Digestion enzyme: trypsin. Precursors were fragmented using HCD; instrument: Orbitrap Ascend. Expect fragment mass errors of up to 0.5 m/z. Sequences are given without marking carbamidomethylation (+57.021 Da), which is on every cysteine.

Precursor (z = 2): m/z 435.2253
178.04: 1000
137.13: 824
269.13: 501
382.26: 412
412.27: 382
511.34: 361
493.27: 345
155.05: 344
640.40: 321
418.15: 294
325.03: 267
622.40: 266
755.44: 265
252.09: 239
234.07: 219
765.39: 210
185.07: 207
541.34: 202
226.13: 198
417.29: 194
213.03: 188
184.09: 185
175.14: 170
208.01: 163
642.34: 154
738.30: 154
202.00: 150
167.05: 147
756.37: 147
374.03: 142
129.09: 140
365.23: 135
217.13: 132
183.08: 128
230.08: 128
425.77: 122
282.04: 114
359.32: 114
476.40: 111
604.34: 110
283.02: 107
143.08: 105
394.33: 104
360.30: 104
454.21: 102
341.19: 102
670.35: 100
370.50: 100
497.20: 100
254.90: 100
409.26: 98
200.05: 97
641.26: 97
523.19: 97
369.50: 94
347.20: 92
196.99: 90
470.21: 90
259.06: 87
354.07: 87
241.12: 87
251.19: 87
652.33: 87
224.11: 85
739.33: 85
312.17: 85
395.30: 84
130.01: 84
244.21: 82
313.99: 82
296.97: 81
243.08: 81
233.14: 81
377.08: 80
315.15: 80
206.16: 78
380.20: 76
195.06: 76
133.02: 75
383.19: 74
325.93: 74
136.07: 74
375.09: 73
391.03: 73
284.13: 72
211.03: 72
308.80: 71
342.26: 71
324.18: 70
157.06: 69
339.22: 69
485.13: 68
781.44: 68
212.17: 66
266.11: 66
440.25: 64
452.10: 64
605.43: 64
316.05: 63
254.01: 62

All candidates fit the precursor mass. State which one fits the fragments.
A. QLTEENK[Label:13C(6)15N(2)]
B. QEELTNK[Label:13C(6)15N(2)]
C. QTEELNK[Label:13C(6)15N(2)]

Answer: C
Compare the matched b and y ions: 3 for A, 3 for B and 7 for C.

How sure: almost certain
Ion assignments: y1-H2O at 137.13 | y1 at 155.05 | b2-NH3 at 213.03 | b2 at 230.08 | y2-H2O at 251.19 | y2 at 269.13 | b3-H2O at 341.19 | y3-NH3 at 365.23 | y3 at 382.26 | y3 iso1 at 383.19 | b4-H2O at 470.21 | y4 at 511.34 | y5 at 640.40 | y5 iso1 at 641.26